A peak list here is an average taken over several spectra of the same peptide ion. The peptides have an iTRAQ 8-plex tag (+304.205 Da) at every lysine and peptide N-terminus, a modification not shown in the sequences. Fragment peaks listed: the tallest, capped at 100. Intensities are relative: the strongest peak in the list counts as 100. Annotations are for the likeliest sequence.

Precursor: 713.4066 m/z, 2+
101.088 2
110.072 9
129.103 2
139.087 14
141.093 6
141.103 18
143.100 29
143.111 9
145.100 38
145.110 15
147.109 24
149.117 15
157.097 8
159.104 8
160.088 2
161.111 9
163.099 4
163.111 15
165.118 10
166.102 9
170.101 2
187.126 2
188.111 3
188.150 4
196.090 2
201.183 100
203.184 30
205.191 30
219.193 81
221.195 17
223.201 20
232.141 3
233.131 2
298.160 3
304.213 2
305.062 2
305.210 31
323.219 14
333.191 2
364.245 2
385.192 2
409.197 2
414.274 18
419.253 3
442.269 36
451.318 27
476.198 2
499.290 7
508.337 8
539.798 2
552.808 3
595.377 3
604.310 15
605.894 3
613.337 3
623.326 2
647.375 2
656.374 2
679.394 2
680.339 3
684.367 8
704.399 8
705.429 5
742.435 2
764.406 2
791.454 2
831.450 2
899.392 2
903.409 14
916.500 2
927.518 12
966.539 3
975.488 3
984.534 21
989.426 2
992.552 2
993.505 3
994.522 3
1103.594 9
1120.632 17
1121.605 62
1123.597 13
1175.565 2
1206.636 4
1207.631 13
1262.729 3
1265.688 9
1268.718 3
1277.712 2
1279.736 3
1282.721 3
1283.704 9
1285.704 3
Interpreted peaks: y_1 451.318, y_2 508.337, y_3 595.377, y_4 742.435, y_7 927.518, y_8 984.534, b_1 442.269, b_2 499.290, b_4 613.337, b_5 684.367, b_6 831.450, b_8 975.488, y_8-H2O 966.539, b_4-H2O++ 298.160, a_1 414.274, a_5 656.374, parent-H2O++ 704.399, immonium H 110.072, tag ion 305.210
ID: HGGGAFSGK
P(correct): 0.99
PTMs: only the fixed ones; Intensity explained: 21%; Bond coverage: 7 of 8; Protein match: S-adenosylmethionine synthase (metK, P0A817); Position in protein: 258-266; Taxon: Escherichia coli; Order taken from the database: none

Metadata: Sample from Escherichia coli. The method of fragmentation was HCD.